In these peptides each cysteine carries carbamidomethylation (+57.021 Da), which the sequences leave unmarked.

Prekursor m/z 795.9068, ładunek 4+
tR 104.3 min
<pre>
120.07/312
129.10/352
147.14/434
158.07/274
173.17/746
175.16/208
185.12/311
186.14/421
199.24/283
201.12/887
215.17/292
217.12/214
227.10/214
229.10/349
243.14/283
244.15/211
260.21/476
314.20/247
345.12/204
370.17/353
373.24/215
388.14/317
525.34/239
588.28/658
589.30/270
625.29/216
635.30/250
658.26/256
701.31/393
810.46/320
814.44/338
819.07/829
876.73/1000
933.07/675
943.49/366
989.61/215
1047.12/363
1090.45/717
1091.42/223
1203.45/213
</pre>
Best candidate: SLLTNETSELDLLDQRPFEQTDFDILK
Estimated confidence: 90%
Chemical formula: C140H222N34O50
Theoretical neutral mass: 3179.5874 Da
Share of listed intensity explained: 51%
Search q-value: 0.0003
Peak labels:
<pre>
120.07/312 <Imm-F>
129.10/352 <y1-H2O>
147.14/434 <y1>
158.07/274 <?>
173.17/746 <a2>
175.16/208 <?>
185.12/311 <?>
186.14/421 <?>
199.24/283 <?>
201.12/887 <b2>
215.17/292 <?>
217.12/214 <?>
227.10/214 <?>
229.10/349 <?>
243.14/283 <y2-NH3>
244.15/211 <?>
260.21/476 <y2>
314.20/247 <b3>
345.12/204 <?>
370.17/353 <?>
373.24/215 <y3>
388.14/317 <?>
525.34/239 <?>
588.28/658 <?>
589.30/270 <?>
625.29/216 <?>
635.30/250 <y5>
658.26/256 <b6>
701.31/393 <?>
810.46/320 <?>
814.44/338 <?>
819.07/829 <y13++>
876.73/1000 <y14++>
933.07/675 <y15++>
943.49/366 <?>
989.61/215 <y16++>
1047.12/363 <y17++>
1090.45/717 <?>
1091.42/223 <?>
1203.45/213 <b11>
</pre>

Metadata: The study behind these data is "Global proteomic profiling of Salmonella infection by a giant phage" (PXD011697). In terms of species, the sample is from Salmonella phage SPN3US. Sample conditions: material: cells; medium: M9CA medium with glucose. Proteolysis: trypsin. The experiment used Orbitrap Fusion Lumos as its mass spectrometer. Fragment masses are of low resolution, good to about 0.5 m/z.